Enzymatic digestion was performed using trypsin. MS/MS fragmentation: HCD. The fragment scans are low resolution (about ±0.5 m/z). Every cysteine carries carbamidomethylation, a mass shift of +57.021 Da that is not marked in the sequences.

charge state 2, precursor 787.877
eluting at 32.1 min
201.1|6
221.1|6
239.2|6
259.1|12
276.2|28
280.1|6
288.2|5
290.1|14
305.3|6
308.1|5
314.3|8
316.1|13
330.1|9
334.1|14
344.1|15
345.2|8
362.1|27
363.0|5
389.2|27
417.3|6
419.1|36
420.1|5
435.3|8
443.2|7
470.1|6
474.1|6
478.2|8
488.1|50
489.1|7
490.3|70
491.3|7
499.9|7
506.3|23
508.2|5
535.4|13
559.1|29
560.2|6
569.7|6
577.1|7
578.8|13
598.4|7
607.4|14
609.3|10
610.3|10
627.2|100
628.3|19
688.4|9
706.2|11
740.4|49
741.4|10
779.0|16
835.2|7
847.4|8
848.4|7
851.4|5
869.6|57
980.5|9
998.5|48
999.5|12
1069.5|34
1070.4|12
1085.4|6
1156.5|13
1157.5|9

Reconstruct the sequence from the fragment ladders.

Given a precursor m/z of 787.877 and a charge of 2+, the neutral mass equals 1573.739 Da.

y series, C-terminal residue first, counted from water plus a proton (19.018):
y2 276.2: +257.2 = a gap (could be A + W, or C(+57.02) + P, or E + K/Q, or R + T, in either order)
y3 389.2: +113.0 = L/I
y4 490.3: +101.1 = T
y5 627.2: +136.9 = H
y6 740.4: +113.2 = L/I
y7 869.6: +129.2 = E
y8 998.5: +128.9 = E
y9 1069.5: +71.0 = A
y10 1156.5: +87.0 = S
What remains between the final y ion and the whole peptide (MH+)? 418.2 = a gap, not read here

b series, read from the N-terminus, starting from a proton (1.007):
b 362.1: +361.1 = a gap, not read here
b 419.1: +57.0 = G
b 506.3: +87.2 = S
b 577.1: +70.8 = A
b 706.2: +129.1 = E
b 835.2: +129.0 = E
b 1085.4: +250.2 = a gap (could be H + L/I, or S + Y, in either order)

Partial sequence: <gap 361.1>GSAEELHTL<gap 257.2>. Read L as L or I.

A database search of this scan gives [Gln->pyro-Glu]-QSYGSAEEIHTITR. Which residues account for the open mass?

361.1 Da is [Gln->pyro-Glu]-QSY, whose residues add up to 361.127.
257.2 Da is TR, whose residues add up to 257.149.
Its calculated mass is 1573.737 Da, and the precursor gives 1573.739.

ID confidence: 0.99
Fragment ions: 276.2: y2, 389.2: y3, 490.3: y4, 627.2: y5, 740.4: y6, 869.6: y7, 435.3: y7^2+, 998.5: y8, 499.9: y8^2+, 1069.5: y9, 535.4: y9^2+, 1156.5: y10, 578.8: y10^2+, 607.4: y11^2+, 362.1: b3, 419.1: b4, 506.3: b5, 577.1: b6, 706.2: b7, 835.2: b8, 1085.4: b10, 259.1: y2-NH3, 609.3: y5-H2O, 610.3: y5-NH3, 851.4: y7-H2O, 980.5: y8-H2O, 569.7: y10-H2O^2+, 344.1: b3-H2O, 488.1: b5-H2O, 559.1: b6-H2O, 334.1: a3, 478.2: a5, 779.0: precursor-H2O^2+, 363.0: b3 13C, 420.1: b4 13C, 491.3: y4 13C, 628.3: y5 13C, 741.4: y6 13C, 999.5: y8 13C, 1070.4: y9 13C, 1157.5: y10 13C